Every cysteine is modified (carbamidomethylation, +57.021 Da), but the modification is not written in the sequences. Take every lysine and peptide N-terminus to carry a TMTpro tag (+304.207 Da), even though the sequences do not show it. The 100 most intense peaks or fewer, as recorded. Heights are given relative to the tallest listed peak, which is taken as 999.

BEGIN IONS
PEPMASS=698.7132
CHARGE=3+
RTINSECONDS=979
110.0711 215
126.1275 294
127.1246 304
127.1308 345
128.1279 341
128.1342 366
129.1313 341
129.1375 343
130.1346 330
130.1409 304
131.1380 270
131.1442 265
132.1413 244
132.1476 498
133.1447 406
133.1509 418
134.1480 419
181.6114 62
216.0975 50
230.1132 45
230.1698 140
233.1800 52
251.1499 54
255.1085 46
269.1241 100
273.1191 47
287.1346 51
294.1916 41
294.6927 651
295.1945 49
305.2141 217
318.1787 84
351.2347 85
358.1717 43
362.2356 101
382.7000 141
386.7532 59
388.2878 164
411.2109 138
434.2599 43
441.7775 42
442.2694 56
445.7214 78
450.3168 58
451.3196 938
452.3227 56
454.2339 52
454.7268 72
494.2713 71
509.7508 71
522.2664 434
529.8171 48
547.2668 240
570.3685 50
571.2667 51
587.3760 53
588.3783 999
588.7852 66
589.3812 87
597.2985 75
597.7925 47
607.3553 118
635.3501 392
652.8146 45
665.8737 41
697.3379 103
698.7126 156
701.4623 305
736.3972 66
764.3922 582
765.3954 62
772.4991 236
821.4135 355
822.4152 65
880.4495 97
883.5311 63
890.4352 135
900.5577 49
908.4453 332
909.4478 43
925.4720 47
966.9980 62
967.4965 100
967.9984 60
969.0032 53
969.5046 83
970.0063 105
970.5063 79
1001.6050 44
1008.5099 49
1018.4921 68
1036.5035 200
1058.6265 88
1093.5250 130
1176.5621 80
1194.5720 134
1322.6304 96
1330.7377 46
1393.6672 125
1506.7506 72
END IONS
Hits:
#1 GCLEGSQGTQALHK (0.99)
Mods: only the fixed ones
Calculated mass: 2093.1185 Da
Precursor mass error: -0.3 ppm
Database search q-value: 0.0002
Protein match: Nuclear receptor 2C2-associated protein (NR2C2AP, Q86WQ0)
Position in protein: 75-88
Precursor neutral mass: 2093.118 Da
Residues the ladder does not order: none
Fragment ions: y2 588.3783, y1 451.3196, y2²⁺ 294.6927, b4 764.3922, reporter 132.1476, b2 522.2664, reporter 134.1480, reporter 133.1509, reporter 133.1447, b3 635.3501, reporter 128.1342, b5 821.4135, reporter 127.1308, reporter 129.1375, reporter 128.1279, reporter 129.1313, b6 908.4453, reporter 130.1346, y3 701.4623, reporter 130.1409, reporter 127.1246, reporter 126.1275, reporter 131.1380, reporter 131.1442, reporter 132.1413, y4 772.4991, intact tag 305.2141, imm H 110.0711, b7 1036.5035, p³⁺ 698.7126, b6-H2O 890.4352, b9 1194.5720, b8 1093.5250, b11 1393.6672, a3 607.3553, b1 362.2356, int QGT-H2O 269.1241, a6 880.4495, b10 1322.6304, y7 1058.6265, y2+i 589.3812, y3²⁺ 351.2347, b9-H2O 1176.5621, b12 1506.7506, a2 494.2713, b7-H2O 1018.4921, a4 736.3972, b5+i 822.4152, y5-NH3 883.5311, b4+i 765.3954, y4²⁺ 386.7532, y1+i 452.3227, y5-NH3²⁺ 442.2694, int LH 251.1499, int QGT 287.1346, int SQ 216.0975, y2-H2O 570.3685, y2²⁺+i 295.1945, y5 900.5577, a7 1008.5099, y7²⁺ 529.8171, int GSQ 273.1191, y10 1330.7377, int GSQ-H2O 255.1085, int TQ 230.1132, y6 1001.6050, int GTQA 358.1717, b6+i 909.4478, y10²⁺ 665.8737

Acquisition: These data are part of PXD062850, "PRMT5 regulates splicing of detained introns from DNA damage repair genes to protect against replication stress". Organism: Homo sapiens. The study asks why Merkel cell carcinoma cells are sensitive to PRMT5 inhibition. Cells were treated with a PRMT5 inhibitor for 4, 8 or 12 days and profiled by multiplexed TMT proteomics, alongside CRISPR screening and transcriptome analysis of detained intron splicing. Sample details: material: Merkel cell carcinoma cells. Peptides were produced with trypsin as the protease. The peptide ions were fragmented by HCD; the mass spectrometer was Orbitrap Eclipse.